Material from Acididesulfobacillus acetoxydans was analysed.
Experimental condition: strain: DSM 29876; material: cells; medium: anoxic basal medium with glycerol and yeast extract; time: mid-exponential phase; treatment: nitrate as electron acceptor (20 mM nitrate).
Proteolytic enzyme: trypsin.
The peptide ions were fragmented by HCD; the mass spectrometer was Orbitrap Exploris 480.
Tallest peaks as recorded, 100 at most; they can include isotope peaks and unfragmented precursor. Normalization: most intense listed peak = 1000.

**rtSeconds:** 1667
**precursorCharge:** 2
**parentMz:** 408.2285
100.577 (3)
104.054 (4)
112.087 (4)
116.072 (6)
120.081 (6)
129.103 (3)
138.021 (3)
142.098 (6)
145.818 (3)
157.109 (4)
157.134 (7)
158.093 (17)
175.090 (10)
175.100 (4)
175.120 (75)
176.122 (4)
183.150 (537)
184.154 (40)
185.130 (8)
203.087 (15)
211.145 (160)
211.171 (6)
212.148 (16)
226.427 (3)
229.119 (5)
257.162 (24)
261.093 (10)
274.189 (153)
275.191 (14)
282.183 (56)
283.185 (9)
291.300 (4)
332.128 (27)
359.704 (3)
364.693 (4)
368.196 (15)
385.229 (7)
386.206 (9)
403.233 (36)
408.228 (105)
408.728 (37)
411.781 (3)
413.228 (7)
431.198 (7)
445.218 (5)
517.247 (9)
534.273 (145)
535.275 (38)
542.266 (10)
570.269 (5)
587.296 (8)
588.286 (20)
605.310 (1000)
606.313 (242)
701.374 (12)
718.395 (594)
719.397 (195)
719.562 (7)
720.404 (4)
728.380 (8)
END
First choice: PLAMEVR
Reliability: almost certain, 99%
Modified residues: none
Theoretical neutral mass: 814.4371 Da
Bond coverage: 6 of 6
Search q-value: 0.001
Termini: one end was not made by the enzyme
Order taken from the database: none
Ions assigned: 175.120: y1, 274.189: y2, 403.233: y3, 534.273: y4, 605.310: y5, 718.395: y6, 359.704: y6 2+, 211.145: b2, 282.183: b3, 413.228: b4, 542.266: b5, 157.109: y1-H2O, 158.093: y1-NH3, 257.162: y2-NH3, 386.206: y3-NH3, 517.247: y4-NH3, 587.296: y5-H2O, 588.286: y5-NH3, 701.374: y6-NH3, 183.150: a2, 385.229: a4, 408.228: precursor 2+, 157.134: internal LA-CO, 175.090: internal AM-CO, 185.130: internal LA, 203.087: internal AM, 229.119: internal EV, 261.093: internal ME, 332.128: internal AME, 431.198: internal AMEV, 104.054: imm. M, 112.087: imm. R-NH3, 176.122: y1 iso1, 184.154: a2 iso1, 212.148: b2 iso1, 275.191: y2 iso1, 283.185: b3 iso1, 408.728: precursor 2+ iso1, 535.275: y4 iso1, 606.313: y5 iso1, 719.397: y6 iso1, 720.404: y6 iso2